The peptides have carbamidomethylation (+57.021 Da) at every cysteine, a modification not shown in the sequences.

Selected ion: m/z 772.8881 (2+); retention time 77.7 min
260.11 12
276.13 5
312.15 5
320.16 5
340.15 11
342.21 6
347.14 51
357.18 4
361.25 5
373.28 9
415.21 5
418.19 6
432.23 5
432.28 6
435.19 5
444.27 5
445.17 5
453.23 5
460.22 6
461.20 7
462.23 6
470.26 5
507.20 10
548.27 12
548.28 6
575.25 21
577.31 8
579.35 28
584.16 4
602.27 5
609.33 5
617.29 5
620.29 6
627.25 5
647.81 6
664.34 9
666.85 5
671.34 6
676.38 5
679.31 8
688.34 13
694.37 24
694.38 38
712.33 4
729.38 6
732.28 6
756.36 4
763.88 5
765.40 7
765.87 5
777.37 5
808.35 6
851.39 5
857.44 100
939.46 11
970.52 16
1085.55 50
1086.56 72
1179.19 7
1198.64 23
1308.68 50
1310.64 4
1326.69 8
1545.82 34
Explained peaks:
m/z 361.25: y3
m/z 432.28: y4
m/z 579.35: y5
m/z 694.38: y6
m/z 857.44: y7
m/z 970.52: y8
m/z 1085.55: y9
m/z 1198.64: y10
m/z 1326.69: y11
m/z 729.38: y12(2+)
m/z 347.14: b3
m/z 460.22: b4
m/z 575.25: b5
m/z 688.34: b6
m/z 851.39: b7
m/z 1308.68: y11-H2O
m/z 432.23: a4
m/z 763.88: prec-H2O(2+)
m/z 260.11: internal MQ
m/z 320.16: internal FAT
m/z 342.21: internal IDL
m/z 435.19: internal DFAT
m/z 470.26: internal QIDL
Possible sequences:
1) SMQIDLYDFATLK (prob. 99%)
Modified residues: none; Precursor error: +1.6 ppm; Intensity explained: 56%; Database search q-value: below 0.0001; Precursor neutral mass: 1543.762 Da; Order not fixed by the main ion series: T11-K13

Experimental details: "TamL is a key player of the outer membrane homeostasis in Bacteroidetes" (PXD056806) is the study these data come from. Taxonomy: Flavobacterium johnsoniae. Sample details: medium: CYE medium. The sample was digested using trypsin. Instrument for these spectra: timsTOF Pro.